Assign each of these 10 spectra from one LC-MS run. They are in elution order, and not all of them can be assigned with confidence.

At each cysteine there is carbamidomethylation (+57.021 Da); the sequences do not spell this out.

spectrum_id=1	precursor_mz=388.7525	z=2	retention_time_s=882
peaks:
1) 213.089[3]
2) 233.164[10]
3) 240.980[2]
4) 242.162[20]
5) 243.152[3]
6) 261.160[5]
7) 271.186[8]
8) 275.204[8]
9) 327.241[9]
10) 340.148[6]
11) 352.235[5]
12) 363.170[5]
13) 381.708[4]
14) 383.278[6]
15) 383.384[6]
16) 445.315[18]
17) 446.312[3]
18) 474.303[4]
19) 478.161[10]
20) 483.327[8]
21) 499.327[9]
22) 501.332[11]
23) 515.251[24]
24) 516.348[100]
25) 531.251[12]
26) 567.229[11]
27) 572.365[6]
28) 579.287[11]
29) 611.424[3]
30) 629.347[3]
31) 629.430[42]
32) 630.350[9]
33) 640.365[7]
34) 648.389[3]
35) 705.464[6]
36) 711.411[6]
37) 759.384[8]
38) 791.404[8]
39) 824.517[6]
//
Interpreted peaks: 275.204 (y2 +KK); 445.315 (y4 +GL); 516.348 (y5 +A); 629.430 (y6 +I); 261.160 (b2 +FI); 499.327 (y5-NH3); 243.152 (b2-H2O); 233.164 (a2)
Interpretation: FIAGLKK (favoured)
Measured neutral mass: 775.490 Da

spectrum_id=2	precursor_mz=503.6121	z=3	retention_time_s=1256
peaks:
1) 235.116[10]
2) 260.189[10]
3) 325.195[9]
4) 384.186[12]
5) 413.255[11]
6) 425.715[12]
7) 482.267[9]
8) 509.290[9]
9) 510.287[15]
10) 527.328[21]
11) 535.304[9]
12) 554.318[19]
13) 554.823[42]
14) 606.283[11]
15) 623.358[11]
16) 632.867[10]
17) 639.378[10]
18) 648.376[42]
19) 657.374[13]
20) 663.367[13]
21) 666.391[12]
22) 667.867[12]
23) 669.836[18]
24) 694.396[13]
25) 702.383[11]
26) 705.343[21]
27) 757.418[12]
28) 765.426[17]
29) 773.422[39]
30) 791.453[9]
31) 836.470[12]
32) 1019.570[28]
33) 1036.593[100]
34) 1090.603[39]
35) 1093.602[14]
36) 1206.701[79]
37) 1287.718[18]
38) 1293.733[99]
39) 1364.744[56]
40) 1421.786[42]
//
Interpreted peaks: 527.328 (y5); 1036.593 (y9); 554.318 (y10++ +A); 1206.701 (y11 +V); 1293.733 (y12 +S); 1421.786 (y14 +GA); 667.867 (b14++); 325.195 (y3-H2O); 1019.570 (y9-NH3); 510.287 (y9-NH3++); 1090.603 (y10-NH3); 702.383 (y14-H2O++); 384.186 (b5-H2O); 623.358 (int. PQRQL); 694.396 (int. PQRQLA)
Interpretation: SGASVAPQRQLAAPR (probable)
Explained intensity: 54%; Backbone bonds with an ion: 7 of 14; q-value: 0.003; Measured neutral mass: 1507.814 Da

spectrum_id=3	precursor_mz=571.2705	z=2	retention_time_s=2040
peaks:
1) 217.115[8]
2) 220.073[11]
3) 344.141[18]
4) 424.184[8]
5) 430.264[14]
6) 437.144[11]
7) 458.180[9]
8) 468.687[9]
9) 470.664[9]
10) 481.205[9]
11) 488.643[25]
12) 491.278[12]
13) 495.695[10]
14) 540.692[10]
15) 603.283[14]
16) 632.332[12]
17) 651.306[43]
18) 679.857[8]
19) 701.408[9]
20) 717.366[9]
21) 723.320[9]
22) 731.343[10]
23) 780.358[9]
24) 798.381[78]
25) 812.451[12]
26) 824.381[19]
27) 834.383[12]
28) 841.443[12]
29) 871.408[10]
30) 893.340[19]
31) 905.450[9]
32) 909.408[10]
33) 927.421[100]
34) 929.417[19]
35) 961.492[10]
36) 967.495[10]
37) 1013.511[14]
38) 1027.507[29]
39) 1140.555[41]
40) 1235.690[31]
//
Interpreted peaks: none made
Interpretation: no confident match
Measured neutral mass: 1140.526 Da

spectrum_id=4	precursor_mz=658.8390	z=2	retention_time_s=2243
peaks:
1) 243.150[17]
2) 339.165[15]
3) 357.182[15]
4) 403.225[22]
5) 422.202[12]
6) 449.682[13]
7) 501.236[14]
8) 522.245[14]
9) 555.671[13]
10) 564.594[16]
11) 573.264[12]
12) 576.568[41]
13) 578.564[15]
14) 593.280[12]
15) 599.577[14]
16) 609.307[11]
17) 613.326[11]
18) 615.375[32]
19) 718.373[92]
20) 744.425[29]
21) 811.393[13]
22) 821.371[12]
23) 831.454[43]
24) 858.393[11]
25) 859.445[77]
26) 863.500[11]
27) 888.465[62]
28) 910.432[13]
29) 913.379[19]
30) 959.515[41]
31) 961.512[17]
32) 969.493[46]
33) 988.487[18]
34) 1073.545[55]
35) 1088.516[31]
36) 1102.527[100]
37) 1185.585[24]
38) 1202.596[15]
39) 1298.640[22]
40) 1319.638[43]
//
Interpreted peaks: 615.375 (y6); 744.425 (y7 +E); 859.445 (y8 +D); 988.487 (y9 +E); 1102.527 (y10 +N)
Interpretation: TLNEDEINAAVK (probable)
Explained intensity: 23%; Backbone bonds with an ion: 5 of 11; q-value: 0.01; Measured neutral mass: 1315.663 Da

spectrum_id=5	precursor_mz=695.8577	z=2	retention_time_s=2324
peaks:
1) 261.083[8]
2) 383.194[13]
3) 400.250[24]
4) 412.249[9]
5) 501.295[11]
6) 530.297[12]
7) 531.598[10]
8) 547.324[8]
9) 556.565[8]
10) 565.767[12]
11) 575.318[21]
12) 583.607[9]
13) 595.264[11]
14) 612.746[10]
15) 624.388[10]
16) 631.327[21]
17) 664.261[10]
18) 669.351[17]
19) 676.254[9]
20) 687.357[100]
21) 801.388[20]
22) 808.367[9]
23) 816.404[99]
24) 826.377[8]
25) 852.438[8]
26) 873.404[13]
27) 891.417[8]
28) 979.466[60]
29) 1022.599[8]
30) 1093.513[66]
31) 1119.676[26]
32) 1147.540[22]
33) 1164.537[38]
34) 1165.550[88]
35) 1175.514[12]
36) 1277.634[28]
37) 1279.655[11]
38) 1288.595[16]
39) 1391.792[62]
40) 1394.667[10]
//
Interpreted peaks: none made
Interpretation: no confident match
Measured neutral mass: 1389.701 Da

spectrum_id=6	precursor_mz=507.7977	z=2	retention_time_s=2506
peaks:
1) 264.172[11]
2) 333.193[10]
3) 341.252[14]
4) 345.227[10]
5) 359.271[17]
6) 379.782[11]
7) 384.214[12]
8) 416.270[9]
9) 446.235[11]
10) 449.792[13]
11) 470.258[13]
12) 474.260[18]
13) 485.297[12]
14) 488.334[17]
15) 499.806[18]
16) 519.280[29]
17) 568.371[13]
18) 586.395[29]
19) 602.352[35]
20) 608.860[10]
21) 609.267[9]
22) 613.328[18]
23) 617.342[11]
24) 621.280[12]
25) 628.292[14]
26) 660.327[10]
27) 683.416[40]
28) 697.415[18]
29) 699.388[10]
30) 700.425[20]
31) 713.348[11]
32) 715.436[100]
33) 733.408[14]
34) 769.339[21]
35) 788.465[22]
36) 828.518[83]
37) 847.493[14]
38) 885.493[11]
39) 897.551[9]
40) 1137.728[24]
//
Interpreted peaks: 359.271 (y3 +LVK); 586.395 (y5 +QV); 715.436 (y6 +E); 828.518 (y7 +L); 341.252 (y3-H2O); 697.415 (y6-H2O); 470.258 (int. LEQV)
Interpretation: GELEQVLVK (favoured)
Measured neutral mass: 1013.581 Da

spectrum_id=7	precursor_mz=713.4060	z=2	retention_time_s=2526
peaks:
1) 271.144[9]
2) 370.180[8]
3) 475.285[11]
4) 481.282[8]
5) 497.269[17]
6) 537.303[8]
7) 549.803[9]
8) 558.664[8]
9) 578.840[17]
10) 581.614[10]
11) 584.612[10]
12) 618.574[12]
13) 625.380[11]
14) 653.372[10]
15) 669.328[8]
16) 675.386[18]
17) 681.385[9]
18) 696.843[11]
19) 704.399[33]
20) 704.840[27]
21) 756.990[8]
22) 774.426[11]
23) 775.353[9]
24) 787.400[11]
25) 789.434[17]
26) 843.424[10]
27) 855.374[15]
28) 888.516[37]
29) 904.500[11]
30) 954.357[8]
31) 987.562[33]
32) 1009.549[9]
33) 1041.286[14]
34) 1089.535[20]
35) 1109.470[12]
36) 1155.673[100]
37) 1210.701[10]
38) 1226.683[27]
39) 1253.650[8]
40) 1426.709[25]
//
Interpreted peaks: 475.285 (y4); 789.434 (y7 +NIS); 888.516 (y8 +V); 1155.673 (y11 +PAV); 271.144 (b3 +QAA); 704.399 (precursor-H2O++)
Interpretation: QAAPAVVNISTVQK (uncertain)
Measured neutral mass: 1424.797 Da

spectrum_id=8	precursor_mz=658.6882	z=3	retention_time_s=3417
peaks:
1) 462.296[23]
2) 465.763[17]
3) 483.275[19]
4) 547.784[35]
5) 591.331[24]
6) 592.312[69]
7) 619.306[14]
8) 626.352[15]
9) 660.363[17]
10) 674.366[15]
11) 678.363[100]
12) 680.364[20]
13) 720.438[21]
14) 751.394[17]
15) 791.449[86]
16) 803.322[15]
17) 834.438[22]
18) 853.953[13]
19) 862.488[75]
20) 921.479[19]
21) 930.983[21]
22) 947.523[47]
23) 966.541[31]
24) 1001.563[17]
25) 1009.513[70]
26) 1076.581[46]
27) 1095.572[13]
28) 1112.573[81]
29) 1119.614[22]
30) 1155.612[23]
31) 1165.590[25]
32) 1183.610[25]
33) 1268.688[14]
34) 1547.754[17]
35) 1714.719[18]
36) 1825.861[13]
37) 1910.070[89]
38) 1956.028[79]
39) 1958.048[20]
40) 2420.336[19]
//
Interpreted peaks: none made
Interpretation: no peptide assigned
Measured neutral mass: 1973.043 Da

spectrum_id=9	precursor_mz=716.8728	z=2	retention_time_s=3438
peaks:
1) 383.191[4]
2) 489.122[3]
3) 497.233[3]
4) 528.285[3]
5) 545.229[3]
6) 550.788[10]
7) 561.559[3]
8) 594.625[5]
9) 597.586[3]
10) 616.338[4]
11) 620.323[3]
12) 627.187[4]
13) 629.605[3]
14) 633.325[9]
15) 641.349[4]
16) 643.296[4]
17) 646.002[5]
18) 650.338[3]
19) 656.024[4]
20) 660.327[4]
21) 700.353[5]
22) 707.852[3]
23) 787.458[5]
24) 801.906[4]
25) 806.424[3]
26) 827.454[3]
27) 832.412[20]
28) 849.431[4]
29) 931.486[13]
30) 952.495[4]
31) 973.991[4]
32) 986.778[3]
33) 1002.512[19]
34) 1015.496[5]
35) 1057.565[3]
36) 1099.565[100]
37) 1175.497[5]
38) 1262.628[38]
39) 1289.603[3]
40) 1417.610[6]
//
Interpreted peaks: none made
Interpretation: no reliable match
Measured neutral mass: 1431.731 Da

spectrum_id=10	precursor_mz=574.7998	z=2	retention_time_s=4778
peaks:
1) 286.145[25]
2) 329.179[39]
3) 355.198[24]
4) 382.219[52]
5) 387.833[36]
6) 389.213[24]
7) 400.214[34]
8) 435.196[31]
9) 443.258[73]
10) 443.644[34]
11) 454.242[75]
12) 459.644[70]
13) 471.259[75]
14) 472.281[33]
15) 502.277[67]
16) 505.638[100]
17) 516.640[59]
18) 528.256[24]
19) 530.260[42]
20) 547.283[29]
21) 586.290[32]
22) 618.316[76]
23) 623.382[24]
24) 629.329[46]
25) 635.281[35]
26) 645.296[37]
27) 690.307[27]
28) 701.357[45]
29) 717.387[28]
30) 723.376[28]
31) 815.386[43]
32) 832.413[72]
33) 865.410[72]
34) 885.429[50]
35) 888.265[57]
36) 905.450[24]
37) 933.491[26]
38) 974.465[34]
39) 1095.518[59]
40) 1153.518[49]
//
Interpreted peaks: 933.491 (y9); 329.179 (b3 +SQL); 400.214 (b4 +A); 471.259 (b5 +A); 618.316 (b6 +F); 717.387 (b7 +V); 832.413 (b8 +D); 815.386 (b8-NH3); 885.429 (b9-H2O); 443.258 (a5); 389.213 (int. AAFV)
Interpretation: SQLAAFVDANL (probable)
Explained intensity: 30%; Backbone bonds with an ion: 7 of 10; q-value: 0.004; Measured neutral mass: 1147.585 Da

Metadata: Digestion: trypsin. Analysis was carried out on timsTOF Pro.